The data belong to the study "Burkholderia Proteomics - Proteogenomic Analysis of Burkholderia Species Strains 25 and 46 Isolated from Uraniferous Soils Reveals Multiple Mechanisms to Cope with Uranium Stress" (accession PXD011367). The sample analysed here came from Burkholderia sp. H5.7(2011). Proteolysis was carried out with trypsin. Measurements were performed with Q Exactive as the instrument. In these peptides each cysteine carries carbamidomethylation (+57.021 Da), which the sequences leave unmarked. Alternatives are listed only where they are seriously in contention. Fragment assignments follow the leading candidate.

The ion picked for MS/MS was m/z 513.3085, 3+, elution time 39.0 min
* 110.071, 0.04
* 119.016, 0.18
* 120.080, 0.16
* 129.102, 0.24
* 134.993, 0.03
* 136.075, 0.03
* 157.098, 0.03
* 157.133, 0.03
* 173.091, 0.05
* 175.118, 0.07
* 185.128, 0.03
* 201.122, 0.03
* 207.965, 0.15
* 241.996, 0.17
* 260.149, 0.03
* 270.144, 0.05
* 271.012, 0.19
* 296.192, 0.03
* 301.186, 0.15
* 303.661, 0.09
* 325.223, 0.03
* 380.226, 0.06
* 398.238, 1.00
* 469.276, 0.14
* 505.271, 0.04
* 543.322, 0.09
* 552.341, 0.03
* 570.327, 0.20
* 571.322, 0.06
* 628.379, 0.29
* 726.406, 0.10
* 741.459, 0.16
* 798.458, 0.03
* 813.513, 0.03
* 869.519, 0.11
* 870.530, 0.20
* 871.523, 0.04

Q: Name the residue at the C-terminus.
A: K, lysine.

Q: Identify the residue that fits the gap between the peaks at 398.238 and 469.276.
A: Subtraction gives 71.038, which matches the residue mass of alanine (A) (71.037).

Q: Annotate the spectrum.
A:
398.238,y4
628.379,b6
129.102,y1-H2O
570.327,y6
741.459,b7
120.080,imm(F)
301.186,y3
469.276,y5
869.519,b9
726.406,y8
380.226,y4-H2O
173.091,internal TA
270.144,internal TAP
185.128,internal IA
325.223,b3
201.122,internal VT
157.098,internal VG
157.133,internal IA-CO

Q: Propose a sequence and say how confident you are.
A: KPVVGFIAGVTAPPGK 0.99

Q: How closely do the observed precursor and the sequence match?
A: Theory gives m/z 513.3082; the error is then +0.6 ppm.